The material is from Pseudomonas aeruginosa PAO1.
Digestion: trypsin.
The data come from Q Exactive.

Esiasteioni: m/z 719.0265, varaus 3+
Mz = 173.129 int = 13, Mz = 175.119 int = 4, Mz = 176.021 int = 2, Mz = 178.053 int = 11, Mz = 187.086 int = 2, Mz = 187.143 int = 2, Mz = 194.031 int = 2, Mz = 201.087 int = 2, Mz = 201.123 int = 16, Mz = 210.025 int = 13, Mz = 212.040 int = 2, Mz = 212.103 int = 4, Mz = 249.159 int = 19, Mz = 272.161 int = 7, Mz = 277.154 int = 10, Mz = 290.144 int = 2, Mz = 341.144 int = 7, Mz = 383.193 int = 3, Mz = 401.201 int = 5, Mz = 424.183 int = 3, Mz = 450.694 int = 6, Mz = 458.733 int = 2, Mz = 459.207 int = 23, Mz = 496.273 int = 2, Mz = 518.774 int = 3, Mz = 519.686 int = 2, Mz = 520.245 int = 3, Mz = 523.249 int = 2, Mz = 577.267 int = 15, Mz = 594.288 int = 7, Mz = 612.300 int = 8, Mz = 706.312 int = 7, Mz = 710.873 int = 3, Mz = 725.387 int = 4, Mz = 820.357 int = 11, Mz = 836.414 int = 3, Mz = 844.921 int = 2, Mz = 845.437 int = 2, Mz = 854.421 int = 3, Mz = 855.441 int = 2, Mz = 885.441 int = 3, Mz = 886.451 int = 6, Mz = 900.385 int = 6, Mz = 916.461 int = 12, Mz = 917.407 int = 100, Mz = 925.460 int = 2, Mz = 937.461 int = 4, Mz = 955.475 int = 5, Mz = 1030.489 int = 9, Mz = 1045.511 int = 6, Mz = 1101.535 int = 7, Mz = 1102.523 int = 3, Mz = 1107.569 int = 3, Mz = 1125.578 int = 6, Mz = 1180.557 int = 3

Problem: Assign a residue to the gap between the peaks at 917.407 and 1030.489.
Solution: The spacing comes out at 113.082. That corresponds to leucine or isoleucine (L/I), residue mass 113.084.

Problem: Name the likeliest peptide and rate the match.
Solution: SLAELPDGATVAIPNEGSNSGR, probability 0.99

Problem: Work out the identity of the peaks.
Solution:
m/z 917.41: y9
m/z 459.21: y9^2
m/z 201.12: b2
m/z 577.27: y6
m/z 173.13: a2
m/z 820.36: y8
m/z 1030.49: y10
m/z 1101.54: y11
m/z 341.14: int(PNE)
m/z 706.31: y7
m/z 272.16: b3
m/z 1125.58: b12
m/z 900.39: y9-17
m/z 450.69: y9-17^2
m/z 955.48: b10
m/z 401.20: b4
m/z 175.12: y1
m/z 212.10: int(PN)
m/z 937.46: b10-18
m/z 854.42: b9
m/z 836.41: b9-18
m/z 1107.57: b12-18
m/z 383.19: b4-18
m/z 520.25: y5
m/z 201.09: int(AE)
m/z 496.27: b5-18